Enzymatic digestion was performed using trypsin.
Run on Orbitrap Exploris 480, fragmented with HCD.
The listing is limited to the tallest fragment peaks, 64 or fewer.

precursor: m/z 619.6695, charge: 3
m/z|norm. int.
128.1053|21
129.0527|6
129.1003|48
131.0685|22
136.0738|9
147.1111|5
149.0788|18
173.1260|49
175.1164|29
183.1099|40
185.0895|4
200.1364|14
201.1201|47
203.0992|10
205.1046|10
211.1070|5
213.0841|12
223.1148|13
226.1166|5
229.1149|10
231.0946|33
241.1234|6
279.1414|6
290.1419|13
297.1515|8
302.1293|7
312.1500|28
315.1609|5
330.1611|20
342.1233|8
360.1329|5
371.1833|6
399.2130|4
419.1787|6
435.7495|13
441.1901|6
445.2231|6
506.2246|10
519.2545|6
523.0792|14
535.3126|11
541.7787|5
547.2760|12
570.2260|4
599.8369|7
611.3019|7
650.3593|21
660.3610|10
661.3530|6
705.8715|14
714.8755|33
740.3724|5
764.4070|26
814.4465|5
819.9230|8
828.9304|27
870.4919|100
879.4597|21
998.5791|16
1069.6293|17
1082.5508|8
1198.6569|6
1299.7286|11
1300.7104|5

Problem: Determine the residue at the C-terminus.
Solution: Arginine, symbol R.

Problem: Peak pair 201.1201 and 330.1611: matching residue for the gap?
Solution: Between the peaks lies a gap of 129.0410, matching glutamate (E), for which the residue mass is 129.0426.

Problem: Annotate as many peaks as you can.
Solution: y1 at 175.1164; y2 at 290.1419; y3 at 419.1787; y4 at 547.2760; y5 at 660.3610; y7 at 870.4919; y7++ at 435.7495; y8 at 998.5791; y9 at 1069.6293; y9++ at 535.3126; y10 at 1198.6569; y10++ at 599.8369; y11++ at 650.3593; y12++ at 714.8755; y13++ at 764.4070; y14++ at 828.9304; y15++ at 879.4597; b2 at 201.1201; b3 at 330.1611; y12-H2O++ at 705.8715; y14-H2O++ at 819.9230; b2-H2O at 183.1099; b3-H2O at 312.1500; a2 at 173.1260; int(AK) at 200.1364; int(TE-CO) at 203.0992; int(TE-H2O) at 213.0841; int(EV) at 229.1149; int(TE) at 231.0946; int(TEA) at 302.1293; int(ETE-H2O) at 342.1233; int(ETE) at 360.1329

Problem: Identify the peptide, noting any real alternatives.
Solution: VTEVETEAKPLLKEDR (99%)

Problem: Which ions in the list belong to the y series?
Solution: y1, y2, y3, y4, y5, y7, y8, y9, y10, y11, y12, y13, y14 and y15.

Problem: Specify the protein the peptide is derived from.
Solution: Protein TIME FOR COFFEE (TIC, Q94KE2), residues 520 to 535 (shared; other genes: 4).

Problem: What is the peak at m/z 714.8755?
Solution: The ion y12++ gives the peak at m/z 714.8755; it corresponds to the last 12 residues (ETEAKPLLKEDR), charge 2+.

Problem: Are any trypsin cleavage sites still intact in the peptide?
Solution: Yes, 1: after K13.